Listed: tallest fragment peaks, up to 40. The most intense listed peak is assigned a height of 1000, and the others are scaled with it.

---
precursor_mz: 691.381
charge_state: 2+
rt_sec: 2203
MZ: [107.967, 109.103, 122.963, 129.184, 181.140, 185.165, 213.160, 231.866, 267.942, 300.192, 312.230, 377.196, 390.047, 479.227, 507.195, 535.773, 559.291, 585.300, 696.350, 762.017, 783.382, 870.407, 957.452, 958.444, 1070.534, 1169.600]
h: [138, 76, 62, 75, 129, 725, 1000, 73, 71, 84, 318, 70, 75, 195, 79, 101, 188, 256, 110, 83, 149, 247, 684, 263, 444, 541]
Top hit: VIVLSSSHSYQR(+6.02) (near certain)
Modified residues: a heavy SILAC label on R12 | Chemical formula: C54[13C]6H98N18O19 | Theoretical neutral mass: 1380.7457 Da | Bonds covered: 8 of 11 | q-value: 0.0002
Fragment annotation:
181.14: y1
559.29: y4
696.35: y5
783.38: y6
870.41: y7
957.45: y8
479.23: y8²⁺
1070.53: y9
535.77: y9²⁺
1169.60: y10
585.30: y10²⁺
213.16: b2
312.23: b3
185.17: a2
300.19: VLS internal

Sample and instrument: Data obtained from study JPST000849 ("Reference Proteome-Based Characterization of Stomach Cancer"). Sample from Homo sapiens. Proteins were digested with trypsin. Instrument: Q Exactive; fragmentation: HCD.